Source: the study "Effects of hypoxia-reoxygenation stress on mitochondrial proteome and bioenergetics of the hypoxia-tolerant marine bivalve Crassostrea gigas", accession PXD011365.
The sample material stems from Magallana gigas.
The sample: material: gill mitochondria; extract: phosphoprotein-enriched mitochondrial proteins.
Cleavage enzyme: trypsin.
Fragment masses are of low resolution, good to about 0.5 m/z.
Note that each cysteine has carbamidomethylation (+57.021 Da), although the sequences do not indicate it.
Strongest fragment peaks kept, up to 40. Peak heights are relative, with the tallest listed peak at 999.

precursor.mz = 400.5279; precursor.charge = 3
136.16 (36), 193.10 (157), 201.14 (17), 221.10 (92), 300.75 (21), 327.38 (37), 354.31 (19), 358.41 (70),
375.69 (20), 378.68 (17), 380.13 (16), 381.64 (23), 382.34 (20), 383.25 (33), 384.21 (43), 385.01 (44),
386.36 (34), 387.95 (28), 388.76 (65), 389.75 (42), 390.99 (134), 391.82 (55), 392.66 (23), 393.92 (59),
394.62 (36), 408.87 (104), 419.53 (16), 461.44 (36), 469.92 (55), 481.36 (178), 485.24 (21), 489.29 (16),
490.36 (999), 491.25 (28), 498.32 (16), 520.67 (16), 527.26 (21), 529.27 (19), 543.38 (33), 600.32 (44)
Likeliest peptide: GYYTGEPEKR - 90%
PTMs: none
Chemical formula: C53H78N14O18
Calculated mass: 1198.5619 Da
Mass error: +0.0 ppm
Share of listed intensity explained: 62%
Cleavages seen: 3 of 9
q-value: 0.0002
From protein: Glutathione S-transferase 3, mitochondrial (A0A8W8KKF6)
Residues: 107-116
Taxon: Magallana gigas
Neutral mass: 1198.562 Da
Residues whose order the peaks leave open: G1-Y2, G5-R10
Marked peaks: 136.16 -> Imm-Y, 193.10 -> a2, 221.10 -> b2, 358.41 -> y6(2+), 384.21 -> b3, 408.87 -> y7(2+), 481.36 -> y8-18(2+), 485.24 -> b4, 490.36 -> y8(2+)